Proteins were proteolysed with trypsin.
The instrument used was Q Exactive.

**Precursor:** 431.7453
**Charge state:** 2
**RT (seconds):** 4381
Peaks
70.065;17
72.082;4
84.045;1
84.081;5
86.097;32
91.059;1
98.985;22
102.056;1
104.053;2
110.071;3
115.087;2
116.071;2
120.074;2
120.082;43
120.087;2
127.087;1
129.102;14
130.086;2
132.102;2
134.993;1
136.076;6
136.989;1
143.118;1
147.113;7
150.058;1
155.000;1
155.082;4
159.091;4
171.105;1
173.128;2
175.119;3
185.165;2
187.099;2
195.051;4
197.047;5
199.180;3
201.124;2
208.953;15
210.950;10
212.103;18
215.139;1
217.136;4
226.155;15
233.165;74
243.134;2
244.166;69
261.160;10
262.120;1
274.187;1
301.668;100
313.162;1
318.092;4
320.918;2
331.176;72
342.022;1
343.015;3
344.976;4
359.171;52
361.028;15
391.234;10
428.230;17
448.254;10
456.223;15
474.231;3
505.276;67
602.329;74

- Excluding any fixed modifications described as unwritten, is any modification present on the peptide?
  No.

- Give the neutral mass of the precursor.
  Computed: 861.476 Da. Method: (m/z − 1.00728) × 2.

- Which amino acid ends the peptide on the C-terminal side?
  K = lysine.

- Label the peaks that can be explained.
  70.065: Imm-P; 84.081: Imm-K-NH3; 86.097: Imm-L/I; 120.082: Imm-F; 127.087: internal PG-CO; 129.102: y1-H2O+; 130.086: y1-NH3+; 147.113: y1+; 155.082: internal PG; 212.103: internal PGG; 226.155: y2-H2O+; 233.165: a2+; 244.166: y2+; 261.160: b2+; 262.120: internal GGF; 301.668: y6++; 359.171: internal FPGG; 391.234: y3+; 448.254: y4+; 456.223: internal PGGFP; 505.276: y5+; 602.329: y6+

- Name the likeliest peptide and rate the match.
  LFPGGFPK
Probability correct: 0.99

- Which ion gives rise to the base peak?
  The annotation at m/z 301.668 is y6++, which stands for the last 6 residues (PGGFPK), charge 2+.

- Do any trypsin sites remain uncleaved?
  It has none.

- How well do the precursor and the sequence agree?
  The calculated value is m/z 431.7447, and the resulting error is +1.4 ppm.